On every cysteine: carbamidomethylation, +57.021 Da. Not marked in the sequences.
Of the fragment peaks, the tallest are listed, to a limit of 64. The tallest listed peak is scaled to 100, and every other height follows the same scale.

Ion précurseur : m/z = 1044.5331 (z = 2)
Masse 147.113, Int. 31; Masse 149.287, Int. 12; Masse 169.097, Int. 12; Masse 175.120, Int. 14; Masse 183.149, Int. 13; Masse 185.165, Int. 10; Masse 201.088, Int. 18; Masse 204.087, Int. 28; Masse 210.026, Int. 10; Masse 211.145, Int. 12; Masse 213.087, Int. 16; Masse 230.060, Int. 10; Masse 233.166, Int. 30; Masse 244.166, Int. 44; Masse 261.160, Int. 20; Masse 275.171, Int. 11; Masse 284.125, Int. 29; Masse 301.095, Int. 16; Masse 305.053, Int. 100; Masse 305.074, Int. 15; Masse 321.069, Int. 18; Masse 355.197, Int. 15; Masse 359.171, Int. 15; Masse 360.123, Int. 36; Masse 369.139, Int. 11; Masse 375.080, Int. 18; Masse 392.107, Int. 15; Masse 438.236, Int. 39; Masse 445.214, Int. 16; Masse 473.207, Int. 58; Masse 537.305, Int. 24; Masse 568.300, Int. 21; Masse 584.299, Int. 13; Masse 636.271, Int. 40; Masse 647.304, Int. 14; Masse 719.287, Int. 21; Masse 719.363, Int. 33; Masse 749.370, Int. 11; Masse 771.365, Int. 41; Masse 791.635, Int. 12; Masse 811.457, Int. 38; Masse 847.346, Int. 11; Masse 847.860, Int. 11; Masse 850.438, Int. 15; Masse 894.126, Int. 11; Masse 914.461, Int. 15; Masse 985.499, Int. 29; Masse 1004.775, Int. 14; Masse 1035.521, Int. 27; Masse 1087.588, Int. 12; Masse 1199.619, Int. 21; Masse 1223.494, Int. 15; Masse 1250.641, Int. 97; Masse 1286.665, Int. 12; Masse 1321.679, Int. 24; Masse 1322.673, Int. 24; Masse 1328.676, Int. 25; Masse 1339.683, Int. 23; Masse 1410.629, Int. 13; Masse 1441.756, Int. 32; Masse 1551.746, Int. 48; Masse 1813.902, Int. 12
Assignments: 147.113 = y(1), 275.171 = y(3), 438.236 = y(4), 537.305 = y(5), 771.365 = y(7), 985.499 = y(9), 1328.676 = y(12), 1441.756 = y(13), 914.461 = y(16) 2+, 261.160 = b(2), 647.304 = b(5), 1551.746 = b(13), 1813.902 = b(15), 233.166 = a(2), 1035.521 = parent-H2O 2+
Shortlist:
* FLEQELETITIPDVYGAK with a sodium ion in place of a proton (+21.982 Da) (unlocalised), 0.90
Protein's organism: Mus musculus; Precursor neutral mass: 2087.052 Da

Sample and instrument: Source organism: Mus musculus. Sample details: material: cerebrospinal fluid. The digestion used trypsin. For these measurements the instrument was Q Exactive HF and fragmentation was done by HCD.